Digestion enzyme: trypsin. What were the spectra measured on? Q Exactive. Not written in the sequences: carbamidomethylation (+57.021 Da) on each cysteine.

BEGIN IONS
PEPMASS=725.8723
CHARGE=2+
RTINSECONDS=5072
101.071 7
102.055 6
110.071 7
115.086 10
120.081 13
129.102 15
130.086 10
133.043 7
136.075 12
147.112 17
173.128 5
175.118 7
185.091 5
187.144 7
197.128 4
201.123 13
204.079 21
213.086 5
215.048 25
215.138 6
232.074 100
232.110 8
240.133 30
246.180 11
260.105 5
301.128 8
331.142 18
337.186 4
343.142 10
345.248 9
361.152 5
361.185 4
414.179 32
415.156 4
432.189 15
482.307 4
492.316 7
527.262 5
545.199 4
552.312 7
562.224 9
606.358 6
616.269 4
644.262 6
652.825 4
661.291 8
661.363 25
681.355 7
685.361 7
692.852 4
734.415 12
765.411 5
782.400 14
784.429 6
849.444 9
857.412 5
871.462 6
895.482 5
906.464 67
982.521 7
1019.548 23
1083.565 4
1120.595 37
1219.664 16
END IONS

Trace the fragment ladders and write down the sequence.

Neutral mass 1449.730 Da (precursor m/z 725.8723, 2+).

The y series is read from the C-terminus and starts from water plus a proton (19.018):
y1 147.112: +128.094 = K
y2 246.180: +99.068 = V
y3 345.248: +99.068 = V
y4 492.316: +147.068 = F
y5 606.358: +114.042 = N
y6 734.415: +128.057 = Q
y7 849.444: +115.029 = D
y8 906.464: +57.020 = G
y9 1019.548: +113.084 = L/I
y10 1120.595: +101.047 = T
y11 1219.664: +99.069 = V
MH+ exceeds the last y ion by 231.07, corresponding to a gap consistent with A + C(+57.02)

Here is the b series, read from the N-terminus and starting from a proton (1.007):
b2 232.074: +231.067 = a gap consistent with A + C(+57.02)
b3 331.142: +99.068 = V
b4 432.189: +101.047 = T

From these steps alone: <gap 231.067>VTLGDQNFVVK. L is written for L/I.

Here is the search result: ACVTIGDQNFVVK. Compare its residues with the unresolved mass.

231.067: AC[Carbamidomethyl], 231.068 by calculation
Total: 1449.729 Da calculated, 1449.730 Da from the precursor.

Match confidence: confident, 99%
What each peak is: 147.112 = y1 +K | 246.180 = y2 +V | 345.248 = y3 +V | 492.316 = y4 +F | 606.358 = y5 +N | 734.415 = y6 +Q | 849.444 = y7 +D | 906.464 = y8 +G | 1019.548 = y9 +I | 1120.595 = y10 +T | 1219.664 = y11 +V | 232.074 = b2 +AC | 331.142 = b3 +V | 432.189 = b4 +T | 129.102 = y1-H2O | 130.086 = y1-NH3 | 414.179 = b4-H2O | 527.262 = b5-H2O | 204.079 = a2 | 173.128 = int VT-CO | 187.144 = int TI-CO | 197.128 = int TI-H2O | 201.123 = int VT | 215.138 = int TI | 232.110 = int CV-CO | 260.105 = int CV | 343.142 = int CVT-H2O | 361.152 = int CVT | 361.185 = int NFV | 415.156 = int GDQN | 101.071 = imm. Q | 120.081 = imm. F | 133.043 = imm. C(cam)
Likely co-fragmented peptide: YHSSQSGDETTSLTEYLTR (3+), giving 175.118 = y1 | 301.128 = b2 | 552.312 = y4 | 681.355 = y5 | 782.400 = y6 | 895.482 = y7 | 982.521 = y8 | 1083.565 = y9